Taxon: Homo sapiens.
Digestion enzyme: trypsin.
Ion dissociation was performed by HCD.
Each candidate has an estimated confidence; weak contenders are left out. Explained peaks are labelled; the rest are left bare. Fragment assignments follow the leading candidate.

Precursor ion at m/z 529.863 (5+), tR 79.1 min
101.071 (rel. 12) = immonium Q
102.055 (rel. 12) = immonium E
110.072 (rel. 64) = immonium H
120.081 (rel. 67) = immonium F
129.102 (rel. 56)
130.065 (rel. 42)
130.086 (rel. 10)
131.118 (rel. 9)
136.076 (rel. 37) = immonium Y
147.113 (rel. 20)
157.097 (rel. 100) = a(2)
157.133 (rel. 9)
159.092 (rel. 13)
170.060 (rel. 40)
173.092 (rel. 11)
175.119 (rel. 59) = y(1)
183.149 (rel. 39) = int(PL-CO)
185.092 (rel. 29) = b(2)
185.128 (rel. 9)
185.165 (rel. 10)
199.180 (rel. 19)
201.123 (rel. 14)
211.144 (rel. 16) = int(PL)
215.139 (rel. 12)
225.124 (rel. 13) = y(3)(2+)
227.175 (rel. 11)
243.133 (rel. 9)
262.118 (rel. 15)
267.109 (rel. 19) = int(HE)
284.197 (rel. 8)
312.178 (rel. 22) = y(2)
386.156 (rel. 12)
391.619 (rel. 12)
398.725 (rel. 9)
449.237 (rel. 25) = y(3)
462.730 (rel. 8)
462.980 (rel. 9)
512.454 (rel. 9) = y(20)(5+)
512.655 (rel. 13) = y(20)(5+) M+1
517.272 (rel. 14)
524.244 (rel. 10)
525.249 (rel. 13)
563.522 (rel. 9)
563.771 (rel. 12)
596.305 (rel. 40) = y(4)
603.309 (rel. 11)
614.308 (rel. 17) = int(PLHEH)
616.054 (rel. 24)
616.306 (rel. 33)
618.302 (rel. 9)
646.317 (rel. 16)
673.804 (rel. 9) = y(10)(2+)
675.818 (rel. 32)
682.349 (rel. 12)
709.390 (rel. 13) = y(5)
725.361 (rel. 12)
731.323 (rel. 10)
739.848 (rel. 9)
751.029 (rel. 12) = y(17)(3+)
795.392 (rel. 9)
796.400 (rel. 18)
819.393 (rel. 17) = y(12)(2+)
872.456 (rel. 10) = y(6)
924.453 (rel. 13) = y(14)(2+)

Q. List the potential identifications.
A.
1) SPPLHEHPLYKDQAC[Carbamidomethyl]YIFHHR: high